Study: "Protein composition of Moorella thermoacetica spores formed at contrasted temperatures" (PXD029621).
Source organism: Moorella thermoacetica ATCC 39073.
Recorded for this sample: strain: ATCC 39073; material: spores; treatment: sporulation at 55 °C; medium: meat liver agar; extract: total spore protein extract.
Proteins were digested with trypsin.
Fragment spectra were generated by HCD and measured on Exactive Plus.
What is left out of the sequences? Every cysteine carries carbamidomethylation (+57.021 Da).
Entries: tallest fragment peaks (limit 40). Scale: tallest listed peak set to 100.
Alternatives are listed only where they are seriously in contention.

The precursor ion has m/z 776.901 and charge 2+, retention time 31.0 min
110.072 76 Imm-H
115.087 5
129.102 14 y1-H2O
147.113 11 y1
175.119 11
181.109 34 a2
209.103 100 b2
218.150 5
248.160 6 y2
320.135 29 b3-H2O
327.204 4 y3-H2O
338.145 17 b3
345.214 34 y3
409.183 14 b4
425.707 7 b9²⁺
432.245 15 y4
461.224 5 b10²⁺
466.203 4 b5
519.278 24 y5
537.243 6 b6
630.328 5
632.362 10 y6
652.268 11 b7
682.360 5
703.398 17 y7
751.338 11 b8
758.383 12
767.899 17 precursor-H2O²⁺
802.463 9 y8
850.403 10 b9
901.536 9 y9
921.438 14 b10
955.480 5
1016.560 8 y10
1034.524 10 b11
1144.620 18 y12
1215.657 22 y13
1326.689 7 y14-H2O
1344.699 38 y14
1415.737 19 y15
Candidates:
- HAEAGADVVAISSPTK, probability 99%
PTMs: none
Monoisotopic mass: 1551.7893 Da
Bond coverage: 15 of 15
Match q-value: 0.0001
Neutral mass: 1551.787 Da
Residues whose order the peaks leave open: none